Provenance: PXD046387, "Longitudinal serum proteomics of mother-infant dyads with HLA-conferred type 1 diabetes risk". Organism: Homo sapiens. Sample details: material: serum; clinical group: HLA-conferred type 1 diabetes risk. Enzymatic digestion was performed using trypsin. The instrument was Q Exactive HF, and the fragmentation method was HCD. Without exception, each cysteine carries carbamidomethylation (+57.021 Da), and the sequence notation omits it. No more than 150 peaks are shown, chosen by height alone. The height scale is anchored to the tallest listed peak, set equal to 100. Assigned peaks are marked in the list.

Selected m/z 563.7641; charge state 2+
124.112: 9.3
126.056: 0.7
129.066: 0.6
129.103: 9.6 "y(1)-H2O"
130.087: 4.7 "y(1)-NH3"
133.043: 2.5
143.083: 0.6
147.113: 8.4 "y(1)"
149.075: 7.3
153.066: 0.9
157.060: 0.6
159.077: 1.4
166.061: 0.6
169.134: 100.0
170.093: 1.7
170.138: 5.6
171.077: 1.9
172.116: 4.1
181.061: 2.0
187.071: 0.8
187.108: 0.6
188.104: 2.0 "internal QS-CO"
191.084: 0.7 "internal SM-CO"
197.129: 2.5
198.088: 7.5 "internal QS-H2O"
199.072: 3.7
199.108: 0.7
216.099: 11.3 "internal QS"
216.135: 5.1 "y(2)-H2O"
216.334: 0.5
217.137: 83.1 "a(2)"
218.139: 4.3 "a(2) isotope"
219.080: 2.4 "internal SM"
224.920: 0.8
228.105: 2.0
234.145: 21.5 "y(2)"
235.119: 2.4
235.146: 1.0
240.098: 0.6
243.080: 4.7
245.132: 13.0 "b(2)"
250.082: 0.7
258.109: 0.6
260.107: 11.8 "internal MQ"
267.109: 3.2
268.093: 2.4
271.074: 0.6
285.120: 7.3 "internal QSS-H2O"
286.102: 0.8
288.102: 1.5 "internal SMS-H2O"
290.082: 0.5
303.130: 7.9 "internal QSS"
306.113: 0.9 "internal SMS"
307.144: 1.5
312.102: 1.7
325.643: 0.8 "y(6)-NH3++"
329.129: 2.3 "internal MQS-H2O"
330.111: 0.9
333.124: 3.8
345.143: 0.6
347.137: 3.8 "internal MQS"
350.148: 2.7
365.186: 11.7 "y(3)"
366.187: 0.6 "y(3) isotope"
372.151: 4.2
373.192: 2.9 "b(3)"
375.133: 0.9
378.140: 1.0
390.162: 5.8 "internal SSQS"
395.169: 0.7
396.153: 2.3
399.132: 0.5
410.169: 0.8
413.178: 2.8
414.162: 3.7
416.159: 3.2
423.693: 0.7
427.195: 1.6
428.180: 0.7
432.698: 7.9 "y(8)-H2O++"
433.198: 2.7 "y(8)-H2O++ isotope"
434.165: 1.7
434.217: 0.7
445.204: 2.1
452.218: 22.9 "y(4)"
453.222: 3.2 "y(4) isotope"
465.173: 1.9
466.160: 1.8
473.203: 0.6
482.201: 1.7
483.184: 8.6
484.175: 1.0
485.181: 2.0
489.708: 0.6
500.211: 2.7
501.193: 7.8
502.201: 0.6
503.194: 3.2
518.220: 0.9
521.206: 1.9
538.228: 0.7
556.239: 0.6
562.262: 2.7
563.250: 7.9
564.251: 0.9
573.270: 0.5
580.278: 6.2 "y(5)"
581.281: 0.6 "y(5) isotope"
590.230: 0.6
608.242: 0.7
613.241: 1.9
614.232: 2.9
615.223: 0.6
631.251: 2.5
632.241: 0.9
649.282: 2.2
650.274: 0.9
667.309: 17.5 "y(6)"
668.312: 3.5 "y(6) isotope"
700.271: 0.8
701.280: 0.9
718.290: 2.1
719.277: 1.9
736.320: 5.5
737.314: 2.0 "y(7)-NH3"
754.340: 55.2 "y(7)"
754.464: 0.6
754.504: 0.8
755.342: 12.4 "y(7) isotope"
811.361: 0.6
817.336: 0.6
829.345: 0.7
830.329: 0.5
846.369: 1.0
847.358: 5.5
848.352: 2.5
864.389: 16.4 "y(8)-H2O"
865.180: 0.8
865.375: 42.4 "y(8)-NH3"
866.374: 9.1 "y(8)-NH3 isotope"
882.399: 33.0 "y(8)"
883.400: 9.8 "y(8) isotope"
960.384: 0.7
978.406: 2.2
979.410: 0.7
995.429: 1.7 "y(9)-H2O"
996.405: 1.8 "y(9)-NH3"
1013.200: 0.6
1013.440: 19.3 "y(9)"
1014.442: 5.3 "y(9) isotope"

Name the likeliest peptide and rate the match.
IMQSSQSMSK
Match confidence: near certain
Close rivals: nothing close

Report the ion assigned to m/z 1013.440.
m/z 1013.440, ion y(9), the last 9 residues (MQSSQSMSK), charge 1+.